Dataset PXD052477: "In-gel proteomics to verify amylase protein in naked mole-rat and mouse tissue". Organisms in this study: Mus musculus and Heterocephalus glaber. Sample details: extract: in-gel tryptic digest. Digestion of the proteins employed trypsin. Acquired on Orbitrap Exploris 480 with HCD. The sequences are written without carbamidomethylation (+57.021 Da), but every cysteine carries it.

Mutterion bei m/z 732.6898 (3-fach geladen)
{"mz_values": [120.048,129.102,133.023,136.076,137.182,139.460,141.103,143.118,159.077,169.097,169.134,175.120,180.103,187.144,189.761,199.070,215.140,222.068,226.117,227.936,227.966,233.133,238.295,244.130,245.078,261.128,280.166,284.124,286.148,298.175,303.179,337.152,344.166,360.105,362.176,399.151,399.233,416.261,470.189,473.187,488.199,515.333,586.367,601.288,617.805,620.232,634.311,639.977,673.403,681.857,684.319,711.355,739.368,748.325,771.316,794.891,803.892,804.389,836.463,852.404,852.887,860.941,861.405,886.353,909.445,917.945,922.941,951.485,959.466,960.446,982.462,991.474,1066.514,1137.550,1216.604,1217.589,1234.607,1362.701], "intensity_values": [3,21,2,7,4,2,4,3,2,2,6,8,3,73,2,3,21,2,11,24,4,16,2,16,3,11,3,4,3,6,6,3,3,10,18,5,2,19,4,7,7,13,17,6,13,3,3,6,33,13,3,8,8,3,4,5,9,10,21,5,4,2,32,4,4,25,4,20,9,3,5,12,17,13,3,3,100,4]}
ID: TLM[Oxidation]LN[Deamidated]EDKPADDYSAVLQR, 98%
Modifications: oxidation on M3 and deamidation on N5; Chemical formula: C93H150N24O35S; Calculated mass: 2195.0416 Da; Precursor error: +2.7 ppm; Explained intensity: 82%; Bonds covered: 17 of 18; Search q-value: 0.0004; Observed mass: 2195.048 Da; Order not fixed by the main ion series: T1-L2
Annotation:
m/z 136.076: imm Y
m/z 141.103: int PA-CO
m/z 159.077: int SA
m/z 169.097: int PA
m/z 175.120: y1
m/z 187.144: a2
m/z 215.140: b2
m/z 233.133: int LM[Oxidation]-CO
m/z 244.130: int DK
m/z 245.078: int N[Deamidated]E
m/z 261.128: int LM[Oxidation]
m/z 284.124: int PAD
m/z 286.148: y2-NH3
m/z 298.175: b3-CH4SO
m/z 303.179: y2
m/z 344.166: b3-H2O
m/z 360.105: int N[Deamidated]ED
m/z 362.176: b3
m/z 399.151: int PADD
m/z 399.233: y3-NH3
m/z 416.261: y3
m/z 473.187: int LN[Deamidated]ED
m/z 488.199: int N[Deamidated]EDK
m/z 515.333: y4
m/z 586.367: y5
m/z 617.805: y11++
m/z 673.403: y6
m/z 681.857: y12++
m/z 711.355: p-CH4SO+++
m/z 739.368: y13++
m/z 794.891: y14-H2O++
m/z 803.892: y14++
m/z 804.389: y14++ 13C
m/z 836.463: y7
m/z 852.404: y15-H2O++
m/z 852.887: y15-NH3++
m/z 861.405: y15++
m/z 909.445: y16-NH3++
m/z 917.945: y16++
m/z 951.485: y8
m/z 959.466: y17-CH4SO++
m/z 982.462: y17-H2O++
m/z 991.474: y17++
m/z 1066.514: y9
m/z 1137.550: y10
m/z 1216.604: y11-H2O
m/z 1217.589: y11-NH3
m/z 1234.607: y11
m/z 1362.701: y12